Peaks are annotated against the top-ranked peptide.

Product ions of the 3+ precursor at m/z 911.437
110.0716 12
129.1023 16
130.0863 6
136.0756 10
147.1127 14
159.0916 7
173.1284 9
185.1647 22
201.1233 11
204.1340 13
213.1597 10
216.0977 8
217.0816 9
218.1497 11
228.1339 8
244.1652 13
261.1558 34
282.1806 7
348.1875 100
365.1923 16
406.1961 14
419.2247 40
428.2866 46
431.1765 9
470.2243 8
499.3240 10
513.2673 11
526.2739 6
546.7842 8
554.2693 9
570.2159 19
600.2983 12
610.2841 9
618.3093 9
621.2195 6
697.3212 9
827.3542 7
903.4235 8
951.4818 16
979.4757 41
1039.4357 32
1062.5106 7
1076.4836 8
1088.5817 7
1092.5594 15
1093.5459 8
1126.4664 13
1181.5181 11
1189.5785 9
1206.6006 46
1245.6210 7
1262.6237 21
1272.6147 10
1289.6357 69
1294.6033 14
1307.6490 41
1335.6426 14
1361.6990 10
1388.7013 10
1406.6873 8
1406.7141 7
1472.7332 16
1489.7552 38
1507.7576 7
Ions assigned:
147.1127 y1 +K
204.1340 y2 +G
261.1558 y3 +G
348.1875 y4 +S
419.2247 y5 +A
570.2159 y6 +C[+47.9847]
827.3542 y9 +GSL
1039.4357 y11 +PD
1126.4664 y12 +S
228.1339 b2 +IN
365.1923 b3 +H
979.4757 b9
1092.5594 b10 +L
546.7842 b10^2
1206.6006 b11 +N
1307.6490 b12 +T
1406.7141 b13 +V
1507.7576 b14 +T
129.1023 y1-18
130.0863 y1-17
1189.5785 b11-17
1289.6357 b12-18
1388.7013 b13-18
1489.7552 b14-18
951.4818 a9
173.1284 internal-TV-28
201.1233 internal-TV
216.0977 internal-NT
470.2243 internal-PDGSL
621.2195 internal-PDGSLC[+47.9847]
110.0716 imm(H)
136.0756 imm(Y)
Top candidate: INHLGHSGYLNTVTVSPDGSLC[+47.9847]ASGGK
Match confidence: 90%
Other candidates: n/a
Elemental formula: C114H182N34O42S | Calculated mass: 2731.2872 Da | Intensity explained: 65% | Bonds covered: 17 of 26 | Protein: Small ribosomal subunit protein RACK1 (LOC118272196, A0A2H1WAA4) | Position in protein: 186-212 | Neutral mass: 2731.289 Da

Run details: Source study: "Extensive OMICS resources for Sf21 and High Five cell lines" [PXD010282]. Species listed for the study: Spodoptera frugiperda and Trichoplusia ni. The sample: strain: Sf21; material: cells; extract: tryptic peptides, high pH reversed-phase prefractionated; method: MaxQuant Andromeda peak list, HCD FTMS. The proteins were cleaved with trypsin. Where isotope peaks gave a fragment's charge, it was converted to its singly charged m/z.